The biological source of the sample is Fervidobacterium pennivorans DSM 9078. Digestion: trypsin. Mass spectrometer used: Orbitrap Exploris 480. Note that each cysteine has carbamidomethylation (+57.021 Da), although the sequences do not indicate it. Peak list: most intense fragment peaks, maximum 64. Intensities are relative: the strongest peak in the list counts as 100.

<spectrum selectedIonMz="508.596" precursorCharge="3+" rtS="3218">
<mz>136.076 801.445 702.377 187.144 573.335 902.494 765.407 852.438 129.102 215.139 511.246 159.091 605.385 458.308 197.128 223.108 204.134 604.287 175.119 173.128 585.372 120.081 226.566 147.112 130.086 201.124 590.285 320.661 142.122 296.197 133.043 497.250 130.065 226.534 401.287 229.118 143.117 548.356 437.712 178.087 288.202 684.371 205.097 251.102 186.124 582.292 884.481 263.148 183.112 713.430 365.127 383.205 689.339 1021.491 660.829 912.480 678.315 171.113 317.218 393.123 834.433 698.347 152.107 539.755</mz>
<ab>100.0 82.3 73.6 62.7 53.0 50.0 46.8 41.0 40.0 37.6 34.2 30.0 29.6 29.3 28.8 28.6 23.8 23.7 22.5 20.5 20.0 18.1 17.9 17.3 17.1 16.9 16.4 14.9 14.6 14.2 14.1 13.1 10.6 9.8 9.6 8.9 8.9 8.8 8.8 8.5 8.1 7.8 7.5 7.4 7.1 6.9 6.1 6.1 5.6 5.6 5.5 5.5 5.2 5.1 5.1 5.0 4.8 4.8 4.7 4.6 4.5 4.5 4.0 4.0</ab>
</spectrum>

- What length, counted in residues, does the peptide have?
  Residue count: 12.

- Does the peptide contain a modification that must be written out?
  No, none.

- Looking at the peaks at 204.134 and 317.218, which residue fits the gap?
  Measured gap 113.084 versus residue mass 113.084: a match to leucine or isoleucine (L/I).

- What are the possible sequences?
  RPRDDAYFWLGK, probability 99%

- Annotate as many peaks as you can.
  120.08 immonium F, 129.10 y1-H2O, 130.09 y1-NH3, 136.08 immonium Y, 147.11 y1, 159.09 immonium W, 186.12 y2-H2O, 204.13 y2, 263.15 b4++, 317.22 y3, 320.66 b5++, 437.71 b7++, 511.25 b8++, 604.29 b9++, 660.83 b10++, 689.34 b11++, 1021.49 b8
Another precursor seems to contribute: ITVEDGILR [z=2] - 175.12 y1, 215.14 b2, 288.20 y2, 401.29 y3, 458.31 y4, 573.34 y5, 702.38 y6, 801.45 y7, 902.49 y8